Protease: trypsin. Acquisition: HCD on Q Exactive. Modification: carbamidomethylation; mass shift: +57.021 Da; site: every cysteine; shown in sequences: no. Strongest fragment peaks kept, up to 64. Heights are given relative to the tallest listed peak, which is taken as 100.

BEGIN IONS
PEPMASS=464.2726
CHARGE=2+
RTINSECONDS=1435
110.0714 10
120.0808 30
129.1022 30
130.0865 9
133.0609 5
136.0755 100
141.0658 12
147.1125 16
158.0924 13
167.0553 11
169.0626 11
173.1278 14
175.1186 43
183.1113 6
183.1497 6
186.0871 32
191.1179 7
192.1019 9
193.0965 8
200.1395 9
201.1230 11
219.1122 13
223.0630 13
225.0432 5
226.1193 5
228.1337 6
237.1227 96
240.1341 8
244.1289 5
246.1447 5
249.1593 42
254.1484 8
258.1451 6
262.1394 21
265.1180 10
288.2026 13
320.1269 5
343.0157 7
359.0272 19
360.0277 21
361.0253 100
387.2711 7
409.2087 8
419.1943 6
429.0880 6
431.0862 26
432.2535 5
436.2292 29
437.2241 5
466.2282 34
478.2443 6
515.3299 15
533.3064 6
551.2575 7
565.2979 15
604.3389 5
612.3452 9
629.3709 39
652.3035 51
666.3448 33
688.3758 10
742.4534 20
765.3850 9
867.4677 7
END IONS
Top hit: ANINQVLR, probability 0.99
Calculated monoisotopic mass: 926.5298 Da
Precursor error: +1.0 ppm
Explained intensity: 17%
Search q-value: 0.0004
Neutral mass: 926.531 Da
Cleavage: one end was not made by the enzyme
Residues whose order the peaks leave open: A1-N2
Annotated peaks: 158.0924 (a(2)); 169.0626 (b(2)-NH3); 175.1186 (y(1)); 186.0871 (b(2)); 288.2026 (y(2)); 387.2711 (y(3)); 515.3299 (y(4)); 612.3452 (y(5)-NH3); 629.3709 (y(5)); 742.4534 (y(6))